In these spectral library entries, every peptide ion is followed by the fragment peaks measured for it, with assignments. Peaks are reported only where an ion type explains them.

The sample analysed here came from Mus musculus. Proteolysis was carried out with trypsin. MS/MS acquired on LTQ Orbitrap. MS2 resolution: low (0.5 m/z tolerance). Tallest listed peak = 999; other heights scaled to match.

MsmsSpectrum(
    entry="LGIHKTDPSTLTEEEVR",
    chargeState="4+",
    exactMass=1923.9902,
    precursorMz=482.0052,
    data={175.03: (178, "y1"), 274.12: (277, "y2"), 381.82: (257, "y6(2+)"), 383.17: (335, "b7(2+)"), 403.24: (479, "y3"), 404.15: (100, "y3+i"), 422.29: (147, "b12(3+)"), 525.81: (120, "b10(2+)"), 532.25: (955, "y4"), 533.20: (201, "y4+i"), 573.29: (87, "b11-H2O(2+)"), 582.52: (999, "b11(2+)"), 623.99: (322, "b12-H2O(2+)"), 633.07: (503, "b12(2+)"), 661.28: (428, "y5"), 662.27: (127, "y5+i"), 688.67: (92, "y12(2+) or b13-H2O(2+)"), 697.50: (323, "b13(2+)"), 762.37: (101, "y6"), 763.33: (40, "y6+i")}
)
Reliability: near certain, 99%

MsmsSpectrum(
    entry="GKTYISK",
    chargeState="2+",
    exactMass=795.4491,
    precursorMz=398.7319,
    data={128.95: (412, "y1-H2O"), 147.15: (93, "y1"), 168.99: (65, "b2-NH3"), 186.01: (476, "b2"), 234.03: (90, "y2"), 259.21: (22, "a3"), 269.17: (46, "b3-H2O"), 389.83: (907, "parent-H2O(2+)"), 450.15: (56, "b4"), 510.25: (278, "y4"), 511.35: (51, "y4+i"), 545.32: (26, "b5-H2O"), 563.41: (68, "b5"), 564.24: (33, "b5+i"), 593.25: (214, "y5-H2O"), 594.45: (71, "y5-H2O+i"), 611.35: (999, "y5"), 612.33: (296, "y5+i"), 650.35: (86, "b6"), 651.37: (35, "b6+i")}
)
Reliability: near certain, 98%